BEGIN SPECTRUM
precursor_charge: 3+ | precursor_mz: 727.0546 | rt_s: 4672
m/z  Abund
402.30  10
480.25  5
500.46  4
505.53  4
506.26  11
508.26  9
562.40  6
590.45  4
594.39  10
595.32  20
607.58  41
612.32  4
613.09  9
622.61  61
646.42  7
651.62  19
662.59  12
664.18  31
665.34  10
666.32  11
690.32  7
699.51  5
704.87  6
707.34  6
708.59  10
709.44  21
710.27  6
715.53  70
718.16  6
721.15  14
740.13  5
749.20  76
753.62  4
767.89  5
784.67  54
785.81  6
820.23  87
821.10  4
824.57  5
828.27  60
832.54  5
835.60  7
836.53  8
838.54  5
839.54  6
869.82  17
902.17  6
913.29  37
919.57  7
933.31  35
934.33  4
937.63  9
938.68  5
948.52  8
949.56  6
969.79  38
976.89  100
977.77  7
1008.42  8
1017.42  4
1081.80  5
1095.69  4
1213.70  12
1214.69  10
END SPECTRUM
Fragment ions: y5 (590.45), y10 (1213.70), y10 2+ (607.58), y11 2+ (664.18), y13 2+ (749.20), y14 2+ (784.67), y15 2+ (820.23), y16 2+ (869.82), y17 2+ (913.29), y18 2+ (969.79), b6 (612.32), b13 2+ (662.59), y6-H2O (709.44), b6-H2O (594.39), b6-NH3 (595.32), b7-NH3 (666.32), b9-H2O (835.60), b9-NH3 (836.53), b10-H2O (948.52), b10-H2O iso1 (949.56), y10 iso1 (1214.69)
Sequence: QLISVAAGLIPFLEHDDANR
Conf.: high, 99%
Runners-up: none
Mods: none
Calculated mass: 2178.1433 Da
Precursor neutral mass: 2178.142 Da
Order not fixed by the main ion series: Q1-L2, G8-L9, P11-L13, E14-H15, D16-R20

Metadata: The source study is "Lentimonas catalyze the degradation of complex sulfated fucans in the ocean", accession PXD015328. Experimental condition: organism: Lentimonas sp; material: cells; extract: soluble proteins, in-gel tryptic digest. Proteolytic enzyme: trypsin. Peptides were fragmented with CID and the spectra were recorded on LTQ Orbitrap. MS2 resolution: low (0.5 m/z tolerance).